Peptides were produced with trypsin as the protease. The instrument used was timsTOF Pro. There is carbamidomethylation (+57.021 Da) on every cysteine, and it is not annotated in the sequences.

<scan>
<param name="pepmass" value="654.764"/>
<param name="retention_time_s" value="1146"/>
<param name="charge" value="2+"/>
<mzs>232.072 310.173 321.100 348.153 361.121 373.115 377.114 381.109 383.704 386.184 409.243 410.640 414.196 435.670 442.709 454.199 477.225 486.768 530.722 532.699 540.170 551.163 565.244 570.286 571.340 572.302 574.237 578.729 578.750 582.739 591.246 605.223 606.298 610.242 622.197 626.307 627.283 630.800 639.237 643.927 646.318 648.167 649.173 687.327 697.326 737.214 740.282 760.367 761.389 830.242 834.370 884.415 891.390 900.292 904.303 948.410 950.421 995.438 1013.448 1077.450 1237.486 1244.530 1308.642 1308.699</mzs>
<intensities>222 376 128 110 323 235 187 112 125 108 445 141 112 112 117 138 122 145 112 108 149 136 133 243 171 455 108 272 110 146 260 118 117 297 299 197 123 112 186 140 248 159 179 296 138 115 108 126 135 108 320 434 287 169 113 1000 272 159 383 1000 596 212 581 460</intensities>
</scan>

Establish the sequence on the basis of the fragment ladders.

The precursor's neutral mass is 1307.513 Da, given m/z 654.764 and charge 2+.

Reading the y ions from the C-terminus, with water plus a proton (19.018) as the start:
y2 310.173: +291.155 = tentatively K + Y, order unknown
y3 409.243: +99.070 = V
y4 572.302: +163.059 = Y
y5 687.327: +115.025 = D
y6 834.370: +147.043 = M(+15.99)
y7 891.390: +57.020 = G
y8 948.410: +57.020 = G
y9 1077.450: +129.040 = E
y10 1237.486: +160.036 = C(+57.02)
MH+ minus the last y ion: 71.03 = A

b series, reading in from the N-terminus, initial value a proton (1.007):
b2 232.072: +231.065 = tentatively A + C(+57.02), order unknown
b3 361.121: +129.049 = E
b? 622.197: +261.076 = tentatively C(+57.02) + T, or M(+15.99) + N, order unknown
b? 737.214: +115.017 = D
b? 900.292: +163.078 = Y
Gap from the last b ion to MH+ - H2O: 390.22 = residues not identified by this step

What the steps support is ACEGGM(ox)DYV[291.155]; they leave the rest open.

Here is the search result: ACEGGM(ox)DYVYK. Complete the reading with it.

The gap of 291.155 is YK, calculated 291.158.
The peptide's calculated mass is 1307.516 Da.

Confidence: secure
Peaks accounted for: 310.173 y2+, 409.243 y3+, 572.302 y4+, 687.327 y5+, 834.370 y6+, 891.390 y7+, 948.410 y8+, 1077.450 y9+, 1237.486 y10+, 232.072 b2+, 361.121 b3+, 622.197 b6+, 737.214 b7+, 900.292 b8+, 884.415 y8-CH4SO+, 1013.448 y9-CH4SO+, 530.722 y9-NH3++, 610.242 y10-H2O++